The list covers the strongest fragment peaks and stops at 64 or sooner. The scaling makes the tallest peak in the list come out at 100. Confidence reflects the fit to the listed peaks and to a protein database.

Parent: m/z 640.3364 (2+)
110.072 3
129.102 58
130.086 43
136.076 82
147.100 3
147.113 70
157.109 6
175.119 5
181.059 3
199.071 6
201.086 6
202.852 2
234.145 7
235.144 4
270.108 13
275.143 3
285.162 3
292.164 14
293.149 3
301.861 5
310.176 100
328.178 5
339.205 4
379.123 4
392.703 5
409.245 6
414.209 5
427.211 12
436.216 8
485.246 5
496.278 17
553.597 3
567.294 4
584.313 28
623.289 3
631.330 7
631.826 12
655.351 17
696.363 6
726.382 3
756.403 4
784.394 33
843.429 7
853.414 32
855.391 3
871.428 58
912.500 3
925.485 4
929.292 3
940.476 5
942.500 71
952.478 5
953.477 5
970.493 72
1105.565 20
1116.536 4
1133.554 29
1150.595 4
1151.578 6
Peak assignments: 147.113 -> y1, 310.176 -> y2, 409.245 -> y3, 496.278 -> y4, 696.363 -> y6, 285.162 -> b2, 414.209 -> b3, 485.246 -> b4, 584.313 -> b5, 655.351 -> b6, 328.178 -> b6(2+), 784.394 -> b7, 392.703 -> b7(2+), 871.428 -> b8, 436.216 -> b8(2+), 970.493 -> b9, 1133.554 -> b10, 129.102 -> y1-18, 130.086 -> y1-17, 292.164 -> y2-18, 293.149 -> y2-17, 1105.565 -> y10-18, 853.414 -> b8-18, 427.211 -> b8-18(2+), 952.478 -> b9-18, 953.477 -> b9-17, 1116.536 -> b10-17, 756.403 -> a7, 843.429 -> a8, 942.500 -> a9, 631.330 -> precursor-18(2+), 631.826 -> precursor-17(2+), 201.086 -> internal EA, 136.076 -> Y immonium
Proposed peptide: RQEAVAESVYK - 0.99
Formula: C55H90N16O19; Calculated monoisotopic mass: 1278.6568 Da; Precursor error: +1.1 ppm; Intensity explained: 89%; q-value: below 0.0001; Order not shown by the fragments: R1-Q2

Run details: The digesting enzyme was trypsin. Note that the data were acquired on Q Exactive with HCD fragmentation.